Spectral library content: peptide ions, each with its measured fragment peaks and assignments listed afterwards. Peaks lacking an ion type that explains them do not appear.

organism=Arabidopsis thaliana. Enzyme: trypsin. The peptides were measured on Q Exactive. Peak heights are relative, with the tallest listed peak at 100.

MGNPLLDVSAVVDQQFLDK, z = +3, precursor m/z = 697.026
1) 893.4304  100 (y7)
2) 992.4995  85 (y8)
3) 522.2912  30 (y4)
4) 262.1386  20 (y2)
5) 741.3554  19 (b7)
6) 513.2437  14 (b5)
7) 375.2231  12 (y3)
8) 147.1120  10 (y1)
Certainty: 99%

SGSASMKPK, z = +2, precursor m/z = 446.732
1) 590.3254  100 (y5)
2) 244.1644  99 (y2)
3) 661.3646  58 (y6)
4) 232.0916  48 (b3)
5) 437.7243  44 (prec-H2O++)
6) 365.6991  44 (y7-H2O++)
7) 145.0604  38 (b2)
8) 147.1122  34 (y1)
9) 374.7038  34 (y7++)
10) 214.0814  31 (b3-H2O)
11) 748.3943  29 (y7)
12) 403.2121  25 (y8++)
13) 285.1187  23 (b4-H2O)
14) 503.3025  20 (y4)
15) 226.1550  20 (y2-H2O)
16) 372.2565  17 (y3)
Certainty: 99%

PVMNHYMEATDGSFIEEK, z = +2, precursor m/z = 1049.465
1) 1040.9504  100 (prec-NH3++)
2) 1356.5907  72 (y12)
3) 1519.6476  71 (y13)
4) 809.4012  51 (y7)
5) 742.3295  49 (b6)
6) 951.3983  47 (y16++)
7) 579.2670  44 (b5)
8) 1289.5142  42 (b11)
9) 1096.5050  40 (y10)
10) 1025.4669  34 (y9)
11) 1002.4143  32 (b8)
12) 276.1534  30 (y2)
13) 387.1862  29 (y3-H2O)
14) 1225.5437  29 (y11)
15) 1073.4535  27 (b9)
16) 1822.7585  27 (b16)
17) 708.2862  27 (b13-H2O++)
18) 405.1989  26 (y3)
19) 1580.6476  26 (b14)
20) 518.2811  24 (y4)
21) 551.2742  23 (a5)
22) 873.3759  22 (b7)
23) 258.1440  20 (y2-H2O)
24) 147.1126  20 (y1)
25) 197.1274  19 (b2)
26) 924.4294  19 (y8)
27) 781.8160  16 (b14-H2O++)
28) 169.1328  15 (a2)
29) 645.2700  15 (b11++)
30) 665.3454  13 (y5)
31) 442.2109  13 (b4)
32) 673.7733  12 (b12++)
33) 717.2900  9 (b13++)
34) 383.1471  8 (int(MNH))
35) 725.3125  7 (b6-NH3)
36) 1174.5060  7 (b10)
37) 415.1671  7 (int(NHY))
38) 942.9073  6 (y16-NH3++)
39) 911.8768  6 (b16++)
Certainty: 99%

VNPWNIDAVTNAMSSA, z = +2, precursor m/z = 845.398
1) 724.3767  100 (b6)
2) 1295.6429  92 (b12)
3) 1009.5159  73 (b9)
4) 214.1180  66 (b2)
5) 177.0863  55 (y2)
6) 910.4406  48 (b8)
7) 264.1187  31 (y3)
8) 294.1475  31 (b3-NH3)
9) 311.1705  28 (b3)
10) 377.1465  26 (y4-H2O)
11) 611.2915  25 (b5)
Certainty: 99%

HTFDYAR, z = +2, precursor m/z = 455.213
1) 772.3596  100 (y6)
2) 446.2046  62 (prec-H2O++)
3) 671.3114  62 (y5)
4) 409.2158  38 (y3)
5) 175.1183  36 (y1)
6) 239.1132  26 (b2)
7) 524.2433  13 (y4)
8) 211.1180  11 (a2)
Certainty: 98%